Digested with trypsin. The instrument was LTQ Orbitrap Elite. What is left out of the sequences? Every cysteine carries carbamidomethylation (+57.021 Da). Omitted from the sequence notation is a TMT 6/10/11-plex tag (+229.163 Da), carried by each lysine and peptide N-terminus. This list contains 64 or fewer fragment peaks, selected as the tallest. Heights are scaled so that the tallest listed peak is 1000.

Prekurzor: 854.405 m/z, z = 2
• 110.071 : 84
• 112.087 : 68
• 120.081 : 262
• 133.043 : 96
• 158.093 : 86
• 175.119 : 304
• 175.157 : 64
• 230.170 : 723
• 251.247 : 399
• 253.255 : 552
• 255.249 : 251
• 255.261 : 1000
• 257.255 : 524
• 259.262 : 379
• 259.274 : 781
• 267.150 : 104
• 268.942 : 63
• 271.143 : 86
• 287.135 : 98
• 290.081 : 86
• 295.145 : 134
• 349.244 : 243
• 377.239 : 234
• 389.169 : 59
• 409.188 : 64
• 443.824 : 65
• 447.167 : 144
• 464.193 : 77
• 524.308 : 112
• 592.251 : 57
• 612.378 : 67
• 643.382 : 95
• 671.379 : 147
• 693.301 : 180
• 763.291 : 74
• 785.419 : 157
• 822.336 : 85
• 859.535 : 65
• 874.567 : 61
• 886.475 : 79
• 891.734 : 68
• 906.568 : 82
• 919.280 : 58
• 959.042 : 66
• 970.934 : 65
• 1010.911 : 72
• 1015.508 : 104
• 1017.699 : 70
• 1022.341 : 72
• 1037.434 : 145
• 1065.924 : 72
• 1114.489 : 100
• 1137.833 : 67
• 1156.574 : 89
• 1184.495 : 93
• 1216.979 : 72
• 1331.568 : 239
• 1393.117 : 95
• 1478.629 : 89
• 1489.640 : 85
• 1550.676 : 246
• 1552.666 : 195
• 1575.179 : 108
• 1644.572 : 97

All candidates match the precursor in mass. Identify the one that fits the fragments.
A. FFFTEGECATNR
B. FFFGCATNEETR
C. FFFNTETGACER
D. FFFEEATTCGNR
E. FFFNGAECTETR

Selected: C, FFFNTETGACER. The counts of b and y ions that match are 7 for A, 7 for B, 14 for C, 7 for D and 8 for E.

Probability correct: 99%
Peak annotations: tag ion = 230.17, y1 = 175.12, Imm-F = 120.08, a1 = 349.24, y11 = 1331.57, b1 = 377.24, y6 = 693.30, b4 = 785.42, b3 = 671.38, y9 = 1037.43, y3-NH3 = 447.17, b2 = 524.31, b6 = 1015.51, y2-NH3 = 287.14, Imm-C(cam) = 133.04, a3 = 643.38, y10 = 1184.50, y1-NH3 = 158.09, y7 = 822.34, b5 = 886.48, y3 = 464.19, Imm-R-NH3 = 112.09, int(FFN) = 409.19, int(TETG) = 389.17, y5 = 592.25